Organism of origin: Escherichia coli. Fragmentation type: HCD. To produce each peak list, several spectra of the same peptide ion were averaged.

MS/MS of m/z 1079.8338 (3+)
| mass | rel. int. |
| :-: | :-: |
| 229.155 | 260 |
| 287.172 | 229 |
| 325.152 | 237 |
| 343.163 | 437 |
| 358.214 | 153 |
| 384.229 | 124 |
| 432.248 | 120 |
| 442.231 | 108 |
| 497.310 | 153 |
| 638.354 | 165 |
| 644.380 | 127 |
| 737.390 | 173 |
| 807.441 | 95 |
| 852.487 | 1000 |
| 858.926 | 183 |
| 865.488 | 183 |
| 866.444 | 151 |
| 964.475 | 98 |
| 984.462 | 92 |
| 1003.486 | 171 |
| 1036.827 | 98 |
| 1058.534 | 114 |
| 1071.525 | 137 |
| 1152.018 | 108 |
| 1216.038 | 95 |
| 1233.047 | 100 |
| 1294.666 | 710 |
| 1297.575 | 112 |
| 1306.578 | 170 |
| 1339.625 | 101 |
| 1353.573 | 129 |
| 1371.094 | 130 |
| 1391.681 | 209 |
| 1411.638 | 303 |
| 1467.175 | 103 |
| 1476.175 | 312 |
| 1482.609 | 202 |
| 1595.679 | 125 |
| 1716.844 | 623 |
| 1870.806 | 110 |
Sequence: TGKPIFYTSADSVFQIAC[Glutathione]HEGTFGLDK (prob. 90%)
Modifications: glutathionylation on C18; Order taken from the database: T1-K3, T8-V13, F14-Q15, A17-C18, G21-F23, G24-K27
Identified fragments: 1476.175 y24^2, 287.172 b3, 1482.609 y11, 737.390 y7, 1003.486 y9, 358.214 int. PIF, 497.310 b5, 866.444 y8, 1371.094 y22^2, 644.380 b6, 1595.679 y12, 384.229 b4, 432.248 y4, 1297.575 y21^2, 1870.806 y14, 1467.175 y24-H2O^2, 807.441 b7, 1216.038 y20^2, 984.462 y24^3